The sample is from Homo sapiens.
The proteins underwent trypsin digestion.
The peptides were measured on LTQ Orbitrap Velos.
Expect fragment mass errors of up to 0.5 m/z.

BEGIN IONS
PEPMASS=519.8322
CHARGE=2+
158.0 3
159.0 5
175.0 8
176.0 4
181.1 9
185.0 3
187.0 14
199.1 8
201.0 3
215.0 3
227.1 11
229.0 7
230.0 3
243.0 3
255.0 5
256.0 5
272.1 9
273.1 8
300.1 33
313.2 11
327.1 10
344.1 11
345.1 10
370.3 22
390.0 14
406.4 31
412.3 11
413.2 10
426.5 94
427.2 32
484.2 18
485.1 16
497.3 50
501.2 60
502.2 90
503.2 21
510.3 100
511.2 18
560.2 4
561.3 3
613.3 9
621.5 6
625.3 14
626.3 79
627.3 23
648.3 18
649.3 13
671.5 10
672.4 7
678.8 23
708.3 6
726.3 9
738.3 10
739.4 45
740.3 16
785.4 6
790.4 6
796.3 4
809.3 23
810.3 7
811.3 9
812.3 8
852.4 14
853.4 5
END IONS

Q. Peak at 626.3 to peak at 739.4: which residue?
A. A gap of 113.1 fits leucine or isoleucine (L/I), residue mass 113.1.

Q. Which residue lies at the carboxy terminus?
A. R, arginine.

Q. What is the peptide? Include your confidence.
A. GELLEAIK[Label:2H(4)]R[Label:13C(6)]
Confidence in the match: confident

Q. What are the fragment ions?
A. 626.3 y5, 497.3 y4, 739.4 y6, 300.1 b3, 427.2 y7²⁺, 627.3 y5+i, 370.3 y6²⁺, 740.3 y6+i, 852.4 y7, 187.0 b2, 313.2 y2, 272.1 a3, 181.1 y1, 613.3 b6, 726.3 b7, 708.3 b7-H2O, 159.0 a2, 853.4 y7+i

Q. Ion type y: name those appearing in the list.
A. y1, y2, y4, y5, y6 and y7.

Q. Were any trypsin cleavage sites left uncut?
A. The peptide contains none.

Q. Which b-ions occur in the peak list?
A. b2, b3, b6 and b7.

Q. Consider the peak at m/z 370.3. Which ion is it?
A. The m/z 370.3 peak is y6²⁺, meaning the last 6 residues (LEAIKR), charge 2+.